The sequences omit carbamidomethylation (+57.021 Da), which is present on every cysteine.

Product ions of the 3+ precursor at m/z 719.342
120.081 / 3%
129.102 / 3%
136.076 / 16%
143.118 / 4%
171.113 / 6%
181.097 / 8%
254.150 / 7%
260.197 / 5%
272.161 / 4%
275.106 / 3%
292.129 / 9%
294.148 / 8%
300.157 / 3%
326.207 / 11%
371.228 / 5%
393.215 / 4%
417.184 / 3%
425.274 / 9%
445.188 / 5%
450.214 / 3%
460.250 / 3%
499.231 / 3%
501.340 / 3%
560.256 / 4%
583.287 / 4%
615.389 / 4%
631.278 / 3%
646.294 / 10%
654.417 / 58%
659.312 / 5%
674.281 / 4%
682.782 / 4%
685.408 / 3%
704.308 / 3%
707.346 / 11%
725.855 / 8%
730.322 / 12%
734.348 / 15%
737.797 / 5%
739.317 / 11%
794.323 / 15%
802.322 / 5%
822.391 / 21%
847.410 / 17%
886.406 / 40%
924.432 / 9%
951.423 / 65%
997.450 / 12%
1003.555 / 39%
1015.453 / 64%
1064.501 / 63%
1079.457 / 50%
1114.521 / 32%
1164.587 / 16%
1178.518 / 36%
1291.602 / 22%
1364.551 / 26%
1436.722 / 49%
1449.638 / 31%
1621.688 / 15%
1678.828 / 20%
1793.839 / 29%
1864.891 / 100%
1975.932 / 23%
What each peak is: 120.08 immonium F; 129.10 y1-H2O; 136.08 immonium Y; 260.20 y2; 275.11 b2-NH3; 292.13 b2; 371.23 y3-NH3; 501.34 y4; 583.29 y9++; 615.39 y5; 725.86 y11++; 924.43 y15-NH3++; 1678.83 y13; 1793.84 y14; 1864.89 y15; 1975.93 y16-NH3
Candidates, best first:
#1 YQADIDREFCNENLQLK (0.99)
Modifications: only the fixed ones; Formula: C92H142N26O32S; Matched intensity: 22%; Bonds covered: 8 of 16; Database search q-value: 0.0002
Likely co-fragmented peptide: VAESFGCNLVEGVM(+15.99)SHEM(+15.99)K [z=3] - 171.11 b2; 294.15 y2; 300.16 b3; 1079.46 y9; 1178.52 y10; 1291.60 y11

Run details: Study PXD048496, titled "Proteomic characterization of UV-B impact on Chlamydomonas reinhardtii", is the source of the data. Derived from Chlamydomonas reinhardtii. Cells disrupted with glass beads; membrane-enriched pellet solubilized in SDS/Laemmli, stacked in NuPAGE gel, in-gel trypsin digestion; nanoLC-MS/MS on a C18 column with 120-min gradient, Q Exactive HF, label-free. Sample conditions: material: cells, membrane-enriched pellet; treatment: control (UV-B blocked); time: 16 h; medium: High Salt Medium. The proteins had been digested by trypsin. The experiment used Q Exactive HF as its mass spectrometer.